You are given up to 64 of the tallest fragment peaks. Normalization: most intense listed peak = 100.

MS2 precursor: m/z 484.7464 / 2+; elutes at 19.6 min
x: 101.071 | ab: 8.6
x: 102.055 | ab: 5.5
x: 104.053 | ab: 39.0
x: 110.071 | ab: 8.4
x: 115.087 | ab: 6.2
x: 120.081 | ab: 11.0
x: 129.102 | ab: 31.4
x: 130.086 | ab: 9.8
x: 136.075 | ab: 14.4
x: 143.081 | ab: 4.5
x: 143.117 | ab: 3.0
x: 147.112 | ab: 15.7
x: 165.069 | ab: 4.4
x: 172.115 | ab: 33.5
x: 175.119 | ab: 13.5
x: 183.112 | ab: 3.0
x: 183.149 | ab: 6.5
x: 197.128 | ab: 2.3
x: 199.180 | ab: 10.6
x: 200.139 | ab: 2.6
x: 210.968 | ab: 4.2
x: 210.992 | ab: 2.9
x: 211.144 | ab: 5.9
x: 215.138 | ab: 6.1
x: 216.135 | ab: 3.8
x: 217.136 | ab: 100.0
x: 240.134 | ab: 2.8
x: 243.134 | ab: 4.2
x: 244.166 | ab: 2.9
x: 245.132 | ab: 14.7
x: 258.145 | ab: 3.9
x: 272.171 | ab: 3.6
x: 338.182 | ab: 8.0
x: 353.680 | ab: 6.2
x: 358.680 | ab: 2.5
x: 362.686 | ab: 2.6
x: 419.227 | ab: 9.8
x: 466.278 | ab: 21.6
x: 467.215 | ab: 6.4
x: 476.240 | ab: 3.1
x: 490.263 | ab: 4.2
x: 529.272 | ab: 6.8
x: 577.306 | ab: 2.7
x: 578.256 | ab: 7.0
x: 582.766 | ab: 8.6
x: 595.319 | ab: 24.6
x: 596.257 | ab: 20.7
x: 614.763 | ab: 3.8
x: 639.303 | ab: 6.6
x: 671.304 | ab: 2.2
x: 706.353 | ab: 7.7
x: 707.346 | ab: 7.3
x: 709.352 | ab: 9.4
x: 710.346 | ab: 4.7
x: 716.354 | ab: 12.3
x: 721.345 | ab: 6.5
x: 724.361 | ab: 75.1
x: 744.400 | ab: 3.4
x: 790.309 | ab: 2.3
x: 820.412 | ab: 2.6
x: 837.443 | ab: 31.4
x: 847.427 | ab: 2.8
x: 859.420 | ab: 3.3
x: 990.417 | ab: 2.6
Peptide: MLEEYRK
Posterior probability: 99%
Mods: none
Molecular formula: C42H69N11O13S
Precursor mass error: -1.5 ppm
Neutral mass: 967.478 Da
Peak labels: 147.112 y1 +K | 466.278 y3 +YR | 595.319 y4 +E | 724.361 y5 +E | 362.686 y5^2 | 837.443 y6 +L | 419.227 y6^2 | 245.132 b2 +ML | 129.102 y1-H2O | 130.086 y1-NH3 | 577.306 y4-H2O | 706.353 y5-H2O | 353.680 y5-H2O^2 | 820.412 y6-NH3 | 217.136 a2 | 476.240 precursor-NH3^2 | 215.138 int LE-CO | 243.134 int LE | 578.256 int EEYR | 102.055 Imm-E | 104.053 Imm-M | 136.075 Imm-Y

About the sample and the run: Proteins were proteolysed with trypsin. Instrument for these spectra: Q Exactive HF.